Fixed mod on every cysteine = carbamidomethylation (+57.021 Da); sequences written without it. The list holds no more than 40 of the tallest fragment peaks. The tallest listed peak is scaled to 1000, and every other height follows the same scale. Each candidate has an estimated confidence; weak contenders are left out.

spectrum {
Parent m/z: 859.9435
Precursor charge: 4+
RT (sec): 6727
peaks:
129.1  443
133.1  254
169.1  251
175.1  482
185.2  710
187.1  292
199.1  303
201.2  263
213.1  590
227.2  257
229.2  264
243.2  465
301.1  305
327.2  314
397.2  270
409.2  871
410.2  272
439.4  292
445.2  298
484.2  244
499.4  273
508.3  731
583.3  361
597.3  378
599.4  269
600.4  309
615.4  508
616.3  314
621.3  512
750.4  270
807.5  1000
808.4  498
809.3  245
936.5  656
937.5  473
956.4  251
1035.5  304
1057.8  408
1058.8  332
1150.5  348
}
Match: LVNWSPVLETAISDLEVKYEDVEGELVSFR - probable
PTMs: none
Chemical formula: C156H242N36O51
Calculated monoisotopic mass: 3435.7450 Da
Share of listed intensity explained: 57%
Bonds covered: 13 of 29
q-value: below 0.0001
Protein match: Valine--tRNA ligase (valS, I7G5N8)
Location: 182-211
Protein's organism: Mycolicibacterium smegmatis
Neutral mass: 3435.745 Da
Order not shown by the fragments: L1-V2, W4-I12, S13-D14, L15-E20, S28-F29
Fragment annotation: 175.1 -> y1; 185.2 -> a2; 213.1 -> b2; 327.2 -> b3; 409.2 -> y3; 410.2 -> y3 13C; 508.3 -> y4; 600.4 -> b5 or y15 3+; 621.3 -> y5; 750.4 -> y6; 807.5 -> y7; 808.4 -> y7 13C; 936.5 -> y8; 937.5 -> y8 13C; 956.4 -> y16 2+; 1035.5 -> y9; 1057.8 -> y18 2+; 1150.5 -> y10

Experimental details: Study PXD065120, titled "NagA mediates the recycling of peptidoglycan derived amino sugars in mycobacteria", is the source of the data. Organism of origin: Mycolicibacterium smegmatis. Conditions of this sample: material: whole cells; medium: Middlebrook 7H9; time: mid-exponential phase (OD600 0.8); genotype: wild type. Digest: trypsin. Measured on Orbitrap Fusion. MS2 resolution: low (0.5 m/z tolerance).